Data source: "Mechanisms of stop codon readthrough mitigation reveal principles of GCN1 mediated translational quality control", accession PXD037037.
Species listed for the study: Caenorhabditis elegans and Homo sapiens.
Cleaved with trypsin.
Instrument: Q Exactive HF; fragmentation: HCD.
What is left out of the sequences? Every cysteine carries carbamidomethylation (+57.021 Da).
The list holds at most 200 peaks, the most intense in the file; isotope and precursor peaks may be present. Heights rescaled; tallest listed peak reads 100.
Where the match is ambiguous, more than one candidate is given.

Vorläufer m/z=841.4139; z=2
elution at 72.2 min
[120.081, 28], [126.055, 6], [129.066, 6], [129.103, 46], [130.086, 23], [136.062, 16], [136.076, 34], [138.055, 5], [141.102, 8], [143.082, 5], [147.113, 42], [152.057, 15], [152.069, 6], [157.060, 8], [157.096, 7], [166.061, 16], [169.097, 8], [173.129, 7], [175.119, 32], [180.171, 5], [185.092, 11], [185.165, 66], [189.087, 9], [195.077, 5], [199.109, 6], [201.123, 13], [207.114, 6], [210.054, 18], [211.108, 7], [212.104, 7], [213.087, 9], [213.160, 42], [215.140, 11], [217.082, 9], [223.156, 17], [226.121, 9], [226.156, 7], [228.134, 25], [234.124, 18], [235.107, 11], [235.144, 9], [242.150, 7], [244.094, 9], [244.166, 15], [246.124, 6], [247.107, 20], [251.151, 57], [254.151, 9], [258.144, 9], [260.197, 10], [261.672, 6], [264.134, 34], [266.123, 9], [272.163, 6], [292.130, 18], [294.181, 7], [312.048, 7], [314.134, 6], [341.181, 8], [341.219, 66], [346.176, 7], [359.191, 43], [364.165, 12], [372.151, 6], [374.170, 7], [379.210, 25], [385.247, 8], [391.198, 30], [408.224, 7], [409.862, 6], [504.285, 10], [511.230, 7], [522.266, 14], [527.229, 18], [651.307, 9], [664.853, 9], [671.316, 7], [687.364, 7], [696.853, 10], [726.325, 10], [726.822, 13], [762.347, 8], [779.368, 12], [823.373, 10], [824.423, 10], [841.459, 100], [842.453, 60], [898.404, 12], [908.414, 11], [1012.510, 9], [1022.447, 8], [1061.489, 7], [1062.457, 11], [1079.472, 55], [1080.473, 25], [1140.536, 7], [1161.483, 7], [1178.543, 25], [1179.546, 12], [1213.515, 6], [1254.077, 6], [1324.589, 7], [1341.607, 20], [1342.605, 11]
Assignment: LVQYVGNEQENNFK
Chance of being right: 99%
Lower-ranked matches: none in contention
PTMs: none | Monoisotopic mass: 1680.8107 Da | Explained intensity: 40% | Cleavages seen: 12 of 13 | Source protein: Nematode Specific Peptide family (nsph-1.2, O45708) | Protein positions: 230-243 | Protein's organism: Caenorhabditis elegans | Measured neutral mass: 1680.813 Da
What each peak is: 185.165 a2, 341.219 b3, 1079.472 y9, 129.103 y1-H2O, 213.160 b2, 147.113 y1, 136.076 Y immonium, 391.198 y3-NH3, 120.081 F immonium, 1080.473 y9 13C, 1178.543 y10, 130.086 y1-NH3, 1341.607 y11, 522.266 y4, 726.822 y12-NH3++, 1179.546 y10 13C, 779.368 y6, 908.414 y7, 1062.457 y9-NH3, 1342.605 y11 13C, 504.285 b4, 726.325 y12-H2O++, 651.307 y5, 1022.447 y8, 762.347 y6-NH3, 1324.589 y11-NH3, 294.181 y2, 408.224 y3, 671.316 y11++, 372.151 internal NEQ